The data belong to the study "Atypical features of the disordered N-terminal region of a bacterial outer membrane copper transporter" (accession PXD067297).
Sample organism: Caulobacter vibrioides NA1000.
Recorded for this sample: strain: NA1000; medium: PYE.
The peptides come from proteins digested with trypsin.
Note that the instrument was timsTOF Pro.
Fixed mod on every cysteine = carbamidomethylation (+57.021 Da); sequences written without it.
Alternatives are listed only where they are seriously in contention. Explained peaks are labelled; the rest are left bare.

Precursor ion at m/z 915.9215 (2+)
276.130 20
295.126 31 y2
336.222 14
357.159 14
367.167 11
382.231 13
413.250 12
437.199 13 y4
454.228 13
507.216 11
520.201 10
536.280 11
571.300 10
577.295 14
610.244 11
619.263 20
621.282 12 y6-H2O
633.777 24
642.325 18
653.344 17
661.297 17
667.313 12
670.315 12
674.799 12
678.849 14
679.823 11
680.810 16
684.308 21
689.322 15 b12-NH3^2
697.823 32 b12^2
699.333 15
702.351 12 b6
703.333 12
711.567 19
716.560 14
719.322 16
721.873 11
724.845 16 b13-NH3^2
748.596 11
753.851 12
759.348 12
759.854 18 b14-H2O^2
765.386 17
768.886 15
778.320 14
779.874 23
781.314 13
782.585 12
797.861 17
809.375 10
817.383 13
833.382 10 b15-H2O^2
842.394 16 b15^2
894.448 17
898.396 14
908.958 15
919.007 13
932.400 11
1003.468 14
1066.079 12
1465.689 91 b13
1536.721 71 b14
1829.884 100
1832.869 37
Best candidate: LVDMSRPFDMTTAAFE
Estimated confidence: leaning
Precursor neutral mass: 1829.828 Da